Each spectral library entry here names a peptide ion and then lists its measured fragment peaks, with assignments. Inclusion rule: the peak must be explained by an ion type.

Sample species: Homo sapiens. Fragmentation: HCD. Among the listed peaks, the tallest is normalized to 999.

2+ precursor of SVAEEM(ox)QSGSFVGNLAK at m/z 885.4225
130.086 49 y1-NH3
147.113 206 y1
159.113 53 a2
187.108 65 b2
201.087 49 int. AE
218.150 295 y2
258.145 107 b3
331.235 71 y3
387.187 110 b4
502.299 999 y5
516.231 101 b5
601.371 111 y6
663.262 91 b6
692.326 119 y13++
748.436 121 y7
756.855 99 y14++
783.365 98 y15-H2O++
791.329 108 b7
792.381 472 y15++
835.467 101 y8
853.422 111 parent-CH4SO++
853.928 199 parent-CH4SO++ isotope
876.419 321 parent-H2O++
876.913 515 parent-NH3++
878.366 189 b8
892.489 500 y9
979.524 459 y10
1090.565 88 y11-NH3
1107.571 365 y11
1254.616 266 y12
1268.554 110 b12
1383.664 239 y13
Match confidence: very high

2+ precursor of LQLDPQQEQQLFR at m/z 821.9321
120.081 11 imm F
175.119 54 y1
185.091 12 int. DP-CO
213.087 12 int. DP
214.154 40 a2
225.124 134 b2-NH3
226.119 65 int. PQ
242.150 604 b2
322.188 75 y2
354.177 30 int. PQQ
355.234 65 b3
357.177 58 int. QLD
435.272 65 y3
453.234 36 b4-NH3
470.263 126 b4
483.223 31 int. PQQE
563.328 65 y4
578.792 76 y9-NH3++
587.305 377 y9++
644.817 18 y10++
691.391 79 y5
756.386 42 y12-H2O++
813.419 43 parent-NH3++
948.487 138 y7
1059.522 34 y8-NH3
1076.545 44 y8
1173.602 999 y9
1271.600 12 y10-NH3
1288.629 254 y10
1401.714 262 y11
Match confidence: very high